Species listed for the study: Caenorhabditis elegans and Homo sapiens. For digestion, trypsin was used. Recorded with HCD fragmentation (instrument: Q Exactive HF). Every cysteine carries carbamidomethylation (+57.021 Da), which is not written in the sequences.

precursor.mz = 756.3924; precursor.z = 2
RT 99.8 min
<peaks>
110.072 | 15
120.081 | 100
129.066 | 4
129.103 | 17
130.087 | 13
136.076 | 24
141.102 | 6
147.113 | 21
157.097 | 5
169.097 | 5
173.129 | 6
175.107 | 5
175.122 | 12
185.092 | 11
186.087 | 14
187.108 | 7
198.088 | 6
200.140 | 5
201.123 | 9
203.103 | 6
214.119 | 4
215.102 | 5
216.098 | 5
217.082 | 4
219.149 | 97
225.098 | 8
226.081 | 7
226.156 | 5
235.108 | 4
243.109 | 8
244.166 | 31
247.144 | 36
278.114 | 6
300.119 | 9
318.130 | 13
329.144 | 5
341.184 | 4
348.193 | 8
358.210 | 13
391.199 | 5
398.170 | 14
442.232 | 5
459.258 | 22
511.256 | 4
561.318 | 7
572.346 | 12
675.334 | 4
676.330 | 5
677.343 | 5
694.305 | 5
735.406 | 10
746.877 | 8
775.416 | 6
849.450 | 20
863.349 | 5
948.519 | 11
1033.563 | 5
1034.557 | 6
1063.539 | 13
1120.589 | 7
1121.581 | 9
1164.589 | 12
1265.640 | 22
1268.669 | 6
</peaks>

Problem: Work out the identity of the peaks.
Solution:
m/z 147.113: y1
m/z 244.166: y2
m/z 358.210: y3
m/z 459.258: y4
m/z 572.346: y5
m/z 735.406: y6
m/z 849.450: y7
m/z 948.519: y8
m/z 1063.539: y9
m/z 1164.589: y10
m/z 1265.640: y11
m/z 247.144: b2
m/z 348.193: b3
m/z 129.103: y1-H2O
m/z 130.087: y1-NH3
m/z 226.156: y2-H2O
m/z 341.184: y3-NH3
m/z 442.232: y4-NH3
m/z 219.149: a2
m/z 173.129: int VT-CO
m/z 175.107: int TT-CO
m/z 185.092: int TT-H2O
m/z 187.108: int DV-CO
m/z 198.088: int TN-H2O
m/z 201.123: int VT
m/z 203.103: int TT
m/z 214.119: int VN
m/z 215.102: int DV
m/z 216.098: int TN
m/z 217.082: int TD
m/z 278.114: int NY
m/z 300.119: int TTD-H2O
m/z 318.130: int TTD
m/z 329.144: int DVN
m/z 391.199: int NYI
m/z 120.081: immonium F
m/z 136.076: immonium Y

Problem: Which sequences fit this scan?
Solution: FVTTDVNYITNPK, 0.99

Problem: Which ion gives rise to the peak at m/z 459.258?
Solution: The ion at m/z 459.258 is y4, corresponding to the last 4 residues (TNPK), charge 1+.

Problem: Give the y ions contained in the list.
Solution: y1, y2, y3, y4, y5, y6, y7, y8, y9, y10 and y11.

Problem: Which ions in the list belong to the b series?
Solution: b2 and b3.

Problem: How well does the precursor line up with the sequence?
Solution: Theoretical m/z 756.3907; mass error +2.3 ppm.